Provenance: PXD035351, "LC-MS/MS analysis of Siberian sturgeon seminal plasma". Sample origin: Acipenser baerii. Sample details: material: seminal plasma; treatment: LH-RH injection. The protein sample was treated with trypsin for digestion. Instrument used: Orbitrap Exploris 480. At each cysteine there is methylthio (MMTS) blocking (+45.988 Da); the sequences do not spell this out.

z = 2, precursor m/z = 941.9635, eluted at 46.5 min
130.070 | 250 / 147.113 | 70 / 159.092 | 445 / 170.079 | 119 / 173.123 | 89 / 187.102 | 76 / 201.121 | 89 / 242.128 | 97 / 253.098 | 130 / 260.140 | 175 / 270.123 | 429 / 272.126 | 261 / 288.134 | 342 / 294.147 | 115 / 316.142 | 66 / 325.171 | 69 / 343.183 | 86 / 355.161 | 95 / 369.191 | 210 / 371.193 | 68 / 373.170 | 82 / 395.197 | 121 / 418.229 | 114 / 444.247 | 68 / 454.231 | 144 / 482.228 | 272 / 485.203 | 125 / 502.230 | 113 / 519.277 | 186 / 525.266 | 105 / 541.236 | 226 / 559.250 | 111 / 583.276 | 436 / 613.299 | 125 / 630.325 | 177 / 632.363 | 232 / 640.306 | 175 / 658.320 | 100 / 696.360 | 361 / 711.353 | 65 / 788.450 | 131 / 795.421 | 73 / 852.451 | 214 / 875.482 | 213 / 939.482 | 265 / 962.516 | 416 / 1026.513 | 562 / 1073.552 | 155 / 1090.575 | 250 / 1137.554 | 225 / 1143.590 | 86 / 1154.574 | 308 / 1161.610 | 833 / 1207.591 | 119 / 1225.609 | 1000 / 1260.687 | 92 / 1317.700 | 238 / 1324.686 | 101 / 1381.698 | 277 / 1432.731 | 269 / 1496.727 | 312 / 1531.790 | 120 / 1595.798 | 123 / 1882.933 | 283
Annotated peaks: no ion series assigned
Call: not identified
Precursor neutral mass: 1881.912 Da